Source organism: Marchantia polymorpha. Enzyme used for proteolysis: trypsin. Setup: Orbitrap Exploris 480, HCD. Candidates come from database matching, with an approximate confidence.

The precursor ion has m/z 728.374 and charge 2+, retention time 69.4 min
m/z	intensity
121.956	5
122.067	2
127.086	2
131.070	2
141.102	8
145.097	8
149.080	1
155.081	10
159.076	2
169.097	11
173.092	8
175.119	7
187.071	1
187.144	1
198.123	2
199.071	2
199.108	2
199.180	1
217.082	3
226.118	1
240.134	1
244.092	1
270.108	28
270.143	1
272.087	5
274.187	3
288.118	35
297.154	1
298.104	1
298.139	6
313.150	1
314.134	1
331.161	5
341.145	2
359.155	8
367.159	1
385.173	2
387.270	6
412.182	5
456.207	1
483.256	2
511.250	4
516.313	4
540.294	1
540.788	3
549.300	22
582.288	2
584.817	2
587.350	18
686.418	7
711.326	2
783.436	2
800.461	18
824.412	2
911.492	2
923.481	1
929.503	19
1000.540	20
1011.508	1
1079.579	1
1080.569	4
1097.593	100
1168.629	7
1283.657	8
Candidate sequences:
1. ATDAPAENVAEIVR: confident
Modified residues: none | Calculated monoisotopic mass: 1454.7365 Da | Protein match: Acyl carrier protein (AXG93_4697s1140, A0A176VNJ3) | Residues: 50-63 | Organism: Marchantia polymorpha | Cleavage: one end was not made by the enzyme | Residues whose order the peaks leave open: A1-T2
Peak assignments: y1 (175.119), y2 (274.187), y3 (387.270), y4 (516.313), y5 (587.350), y6 (686.418), y7 (800.461), y8 (929.503), y9 (1000.540), y10 (1097.593), y10^2 (549.300), y11 (1168.629), y11^2 (584.817), y12 (1283.657), b2 (173.092), b3 (288.118), b4 (359.155), b5 (456.207), y7-NH3 (783.436), y8-H2O (911.492), y10-H2O (1079.579), y10-NH3 (1080.569), y10-H2O^2 (540.294), y10-NH3^2 (540.788), b2-H2O (155.081), b3-H2O (270.108), b4-H2O (341.145), a2 (145.097), a4 (331.161), internal AP-CO (141.102), internal DA-CO (159.076), internal AP (169.097), internal DA (187.071), internal TD-H2O (199.071), internal TD (217.082), internal APA (240.134), internal EN (244.092), internal PAE (298.139), internal TDAP (385.173), internal PAEN (412.182), internal PAENV (511.250), internal PAENVA (582.288)